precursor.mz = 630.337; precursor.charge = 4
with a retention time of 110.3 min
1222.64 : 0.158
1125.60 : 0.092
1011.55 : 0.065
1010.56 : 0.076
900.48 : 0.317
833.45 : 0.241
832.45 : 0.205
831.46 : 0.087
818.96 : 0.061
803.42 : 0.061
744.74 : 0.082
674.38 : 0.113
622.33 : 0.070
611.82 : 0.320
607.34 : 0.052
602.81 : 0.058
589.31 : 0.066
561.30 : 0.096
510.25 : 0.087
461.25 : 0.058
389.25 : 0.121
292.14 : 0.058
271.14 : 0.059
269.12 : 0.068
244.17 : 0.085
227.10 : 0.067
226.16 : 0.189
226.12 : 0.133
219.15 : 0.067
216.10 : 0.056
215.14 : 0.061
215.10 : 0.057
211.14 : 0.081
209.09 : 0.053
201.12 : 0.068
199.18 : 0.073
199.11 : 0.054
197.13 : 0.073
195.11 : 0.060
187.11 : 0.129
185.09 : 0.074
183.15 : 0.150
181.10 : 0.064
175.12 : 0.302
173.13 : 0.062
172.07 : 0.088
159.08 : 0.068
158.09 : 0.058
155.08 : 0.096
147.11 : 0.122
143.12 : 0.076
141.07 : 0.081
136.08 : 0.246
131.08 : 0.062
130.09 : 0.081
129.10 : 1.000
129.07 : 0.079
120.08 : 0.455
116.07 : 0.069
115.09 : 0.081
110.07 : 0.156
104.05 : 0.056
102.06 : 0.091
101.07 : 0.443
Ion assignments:
mz,ion
175.12,y1 +R
389.25,y3 +LT
561.30,y5 +GD
674.38,y6 +L
900.48,y8 +PE
1125.60,y10 +PQ
1222.64,y11 +P
611.82,y11++
744.74,y20+++
159.08,b2 +AS
158.09,y1-NH3
141.07,b2-H2O
269.12,b3-H2O
131.08,a2
510.25,PPLSD internal
101.07,imm Q
102.06,imm E
120.08,imm F
Leading candidate: ASQPPLSDFPKKPPQPELGDLTR
Certainty: very likely
Calculated monoisotopic mass: 2517.3227 Da
Share of listed intensity explained: 38%
From protein: PML-RARA-regulated adapter molecule 1 (PRAM1, Q96QH2)
Organism: Homo sapiens
Observed mass: 2517.319 Da
Residues the ladder does not order: A1-S2, P4-K12, P14-Q15, P16-E17, G19-D20, L21-T22

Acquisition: Organism of origin: Homo sapiens. The sample: material: peripheral blood mononuclear cells; treatment: inflammatory stimulation plus dexamethasone; extract: nuclear proteins; method: Q Exactive LC-MS/MS. Protein digestion was performed with trypsin. Fragmentation used: HCD.